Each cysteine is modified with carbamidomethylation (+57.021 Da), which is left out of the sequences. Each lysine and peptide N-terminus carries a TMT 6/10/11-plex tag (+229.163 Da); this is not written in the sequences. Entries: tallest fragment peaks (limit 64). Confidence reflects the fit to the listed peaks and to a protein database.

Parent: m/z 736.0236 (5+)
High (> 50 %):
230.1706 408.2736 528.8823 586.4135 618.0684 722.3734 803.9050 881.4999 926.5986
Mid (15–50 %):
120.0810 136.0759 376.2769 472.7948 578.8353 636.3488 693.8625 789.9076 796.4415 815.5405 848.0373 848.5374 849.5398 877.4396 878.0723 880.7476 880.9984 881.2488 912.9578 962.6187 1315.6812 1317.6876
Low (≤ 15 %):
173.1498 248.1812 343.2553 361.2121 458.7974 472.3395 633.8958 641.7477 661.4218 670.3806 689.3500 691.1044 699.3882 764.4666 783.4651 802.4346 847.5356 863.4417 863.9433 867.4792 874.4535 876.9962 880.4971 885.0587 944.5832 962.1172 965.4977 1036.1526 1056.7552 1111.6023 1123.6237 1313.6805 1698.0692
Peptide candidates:
1) IKDEPDDDGYFAPPKEDIKPLK (confidence 99%)
Formula: C155[13C]20H276N31[15N]5O48
Share of listed intensity explained: 64%
Precursor neutral mass: 3675.082 Da
Fragment ions: y(1)+ 376.2769 | y(3)+ 586.4135 | y(4)++ 472.3395 | y(5)+ 1056.7552 | y(5)++ 528.8823 | y(9)++ 878.0723 | y(10)++ 926.5986 | y(10)+++ 618.0684 | y(11)++ 962.1172 | y(11)+++ 641.7477 | b(1)+ 343.2553 | b(3)+ 815.5405 | b(3)++ 408.2736 | b(4)+ 944.5832 | b(4)++ 472.7948 | b(6)++ 578.8353 | b(7)++ 636.3488 | b(8)++ 693.8625 | b(9)++ 722.3734 | b(10)++ 803.9050 | b(11)++ 877.4396 | b(12)++ 912.9578 | internal KDEP 699.3882 | internal PPKED 796.4415 | immonium F 120.0810 | immonium Y 136.0759 | intact tag 230.1706 | y(11)++ M+1 962.6187
Likely also present: MAQELYMK, 2+, precursor 736.41. Ions: y(3)+ 670.3806 | b(4)+ 689.3500 | y(4)+ 783.4651 | b(5)+ 802.4346 | b(6)+ 965.4977 | y(7)+ 1111.6023

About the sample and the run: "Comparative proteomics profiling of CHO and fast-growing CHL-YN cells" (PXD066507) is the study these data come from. This sample is of Cricetulus griseus origin. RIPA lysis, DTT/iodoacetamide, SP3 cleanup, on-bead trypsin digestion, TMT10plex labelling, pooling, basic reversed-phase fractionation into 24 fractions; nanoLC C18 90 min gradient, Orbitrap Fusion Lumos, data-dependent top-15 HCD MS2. Conditions of this sample: tmt channels: CHO-K1-IgG cells, CHL-YN-IgG cells, lung tissue (triplicates); fraction: 12. Digestion: trypsin. MS2 spectra: HCD, acquired on Orbitrap Fusion Lumos.